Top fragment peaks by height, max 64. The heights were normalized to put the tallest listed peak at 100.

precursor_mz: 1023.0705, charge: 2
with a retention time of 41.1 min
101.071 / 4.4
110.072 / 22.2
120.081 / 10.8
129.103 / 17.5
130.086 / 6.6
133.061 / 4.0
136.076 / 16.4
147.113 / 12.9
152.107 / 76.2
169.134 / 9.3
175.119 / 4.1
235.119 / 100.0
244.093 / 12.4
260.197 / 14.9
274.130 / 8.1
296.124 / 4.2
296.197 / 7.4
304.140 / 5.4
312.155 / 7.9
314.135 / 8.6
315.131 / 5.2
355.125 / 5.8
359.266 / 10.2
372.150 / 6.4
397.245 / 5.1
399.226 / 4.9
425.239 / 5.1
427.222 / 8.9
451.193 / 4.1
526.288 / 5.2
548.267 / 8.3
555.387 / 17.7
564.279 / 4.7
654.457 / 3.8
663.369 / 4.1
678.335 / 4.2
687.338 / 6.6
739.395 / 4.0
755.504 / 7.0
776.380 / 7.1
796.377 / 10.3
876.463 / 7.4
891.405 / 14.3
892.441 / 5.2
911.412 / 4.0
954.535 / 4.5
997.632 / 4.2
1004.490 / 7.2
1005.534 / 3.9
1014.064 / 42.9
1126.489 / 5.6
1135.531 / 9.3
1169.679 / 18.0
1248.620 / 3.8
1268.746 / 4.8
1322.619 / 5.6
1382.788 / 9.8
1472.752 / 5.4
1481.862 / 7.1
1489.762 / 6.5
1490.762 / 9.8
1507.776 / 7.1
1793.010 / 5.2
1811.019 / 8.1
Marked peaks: y1 at 147.113 | y2 at 260.197 | y3 at 359.266 | y4 at 555.387 | y5 at 654.457 | y6 at 755.504 | y8 at 997.632 | y10 at 1169.679 | y11 at 1268.746 | y12 at 1382.788 | y13 at 1481.862 | y16 at 1811.019 | y17++ at 954.535 | b2 at 235.119 | b4 at 451.193 | b5 at 564.279 | b8 at 876.463 | b14 at 1490.762 | y1-H2O at 129.103 | y1-NH3 at 130.086 | y16-H2O at 1793.010 | b3-H2O at 304.140 | b13-H2O++ at 687.338 | b14-H2O at 1472.752 | p-H2O++ at 1014.064 | int(PSE-H2O) at 296.124 | int(VK(cr)) at 296.197 | int(PSE) at 314.135 | int(TVK(cr)) at 397.245 | int(PSEI) at 427.222 | int(PSEIV) at 526.288 | Imm-H at 110.072
ID: HPSEIVNVGDEITVK(cr)VLK [99%]
Formula: C92H153N23O29 | Theoretical neutral mass: 2044.1205 Da | Bond coverage: 14 of 17 | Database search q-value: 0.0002 | Source protein: Small ribosomal subunit protein bS1 (rpsA, P0AG69) | Residues: 230-247 | Organism: Escherichia coli | Measured neutral mass: 2044.126 Da | Order taken from the database: S3-E4, G9-D10, E11-I12

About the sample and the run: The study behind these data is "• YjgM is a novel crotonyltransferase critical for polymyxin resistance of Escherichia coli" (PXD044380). The sample was sourced from Escherichia coli. Sample conditions: material: whole-cell protein; genotype: wild type; extract: crotonyl-lysine peptide enrichment. The protease here was trypsin. Fragmentation by HCD; spectra measured on Q Exactive.